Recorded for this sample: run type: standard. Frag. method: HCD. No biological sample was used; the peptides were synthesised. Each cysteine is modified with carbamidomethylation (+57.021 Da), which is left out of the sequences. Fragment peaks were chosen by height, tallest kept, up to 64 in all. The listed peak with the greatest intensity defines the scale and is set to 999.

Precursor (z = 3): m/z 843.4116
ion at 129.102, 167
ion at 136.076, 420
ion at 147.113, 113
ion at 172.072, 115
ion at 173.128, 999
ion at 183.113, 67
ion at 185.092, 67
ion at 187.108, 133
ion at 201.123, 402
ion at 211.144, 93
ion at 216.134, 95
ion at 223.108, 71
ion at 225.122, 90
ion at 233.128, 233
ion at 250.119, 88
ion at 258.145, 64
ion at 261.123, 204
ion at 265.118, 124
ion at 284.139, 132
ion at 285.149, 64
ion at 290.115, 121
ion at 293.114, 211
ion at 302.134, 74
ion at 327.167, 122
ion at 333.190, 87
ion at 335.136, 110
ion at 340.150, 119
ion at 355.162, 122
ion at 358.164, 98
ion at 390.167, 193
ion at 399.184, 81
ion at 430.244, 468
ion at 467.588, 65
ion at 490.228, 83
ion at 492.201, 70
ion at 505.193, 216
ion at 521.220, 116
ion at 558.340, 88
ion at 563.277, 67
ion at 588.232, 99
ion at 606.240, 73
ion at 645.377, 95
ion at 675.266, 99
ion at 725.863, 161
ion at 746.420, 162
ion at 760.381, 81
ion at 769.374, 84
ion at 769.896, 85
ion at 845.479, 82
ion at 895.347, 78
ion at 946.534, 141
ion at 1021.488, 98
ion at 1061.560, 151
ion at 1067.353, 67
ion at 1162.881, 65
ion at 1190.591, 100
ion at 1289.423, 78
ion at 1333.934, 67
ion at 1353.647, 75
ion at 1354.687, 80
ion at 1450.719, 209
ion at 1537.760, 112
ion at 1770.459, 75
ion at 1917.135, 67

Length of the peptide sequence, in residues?
The peptide has 22 residues.

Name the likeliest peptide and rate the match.
SLGNYELDVSPYEDTVTSKPWK
How sure: 99%
Competing matches: none found

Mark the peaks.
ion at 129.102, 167 y1-H2O
ion at 136.076, 420 imm Y
ion at 147.113, 113 y1
ion at 172.072, 115 GN internal
ion at 173.128, 999 a2
ion at 183.113, 67 b2-H2O
ion at 185.092, 67 SP internal
ion at 187.108, 133 VS internal
ion at 201.123, 402 b2
ion at 211.144, 93 none
ion at 216.134, 95 SK internal
ion at 223.108, 71 none
ion at 225.122, 90 none
ion at 233.128, 233 PY-CO internal
ion at 250.119, 88 none
ion at 258.145, 64 b3
ion at 261.123, 204 PY internal
ion at 265.118, 124 YE-CO internal
ion at 284.139, 132 PW internal
ion at 285.149, 64 none
ion at 290.115, 121 none
ion at 293.114, 211 YE internal
ion at 302.134, 74 DVS internal
ion at 327.167, 122 none
ion at 333.190, 87 y2
ion at 335.136, 110 GNY internal
ion at 340.150, 119 none
ion at 355.162, 122 b4-NH3
ion at 358.164, 98 none
ion at 390.167, 193 PYE internal
ion at 399.184, 81 DVSP internal
ion at 430.244, 468 y3
ion at 467.588, 65 none
ion at 490.228, 83 none
ion at 492.201, 70 none
ion at 505.193, 216 PYED internal
ion at 521.220, 116 YELD internal
ion at 558.340, 88 y4
ion at 563.277, 67 none
ion at 588.232, 99 none
ion at 606.240, 73 PYEDT internal
ion at 645.377, 95 y5
ion at 675.266, 99 none
ion at 725.863, 161 y12++
ion at 746.420, 162 y6
ion at 760.381, 81 y13-H2O++
ion at 769.374, 84 y13++
ion at 769.896, 85 none
ion at 845.479, 82 y7
ion at 895.347, 78 none
ion at 946.534, 141 y8
ion at 1021.488, 98 none
ion at 1061.560, 151 y9
ion at 1067.353, 67 none
ion at 1162.881, 65 none
ion at 1190.591, 100 y10
ion at 1289.423, 78 none
ion at 1333.934, 67 none
ion at 1353.647, 75 y11
ion at 1354.687, 80 none
ion at 1450.719, 209 y12
ion at 1537.760, 112 y13
ion at 1770.459, 75 none
ion at 1917.135, 67 none

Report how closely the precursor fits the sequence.
The theoretical m/z is 843.4112, which gives an error of +0.4 ppm.

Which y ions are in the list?
y1, y2, y3, y4, y5, y6, y7, y8, y9, y10, y11, y12 and y13.

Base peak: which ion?
The ion a2 gives the peak at m/z 173.128; it corresponds to the first 2 residues (SL), charge 1+, minus CO.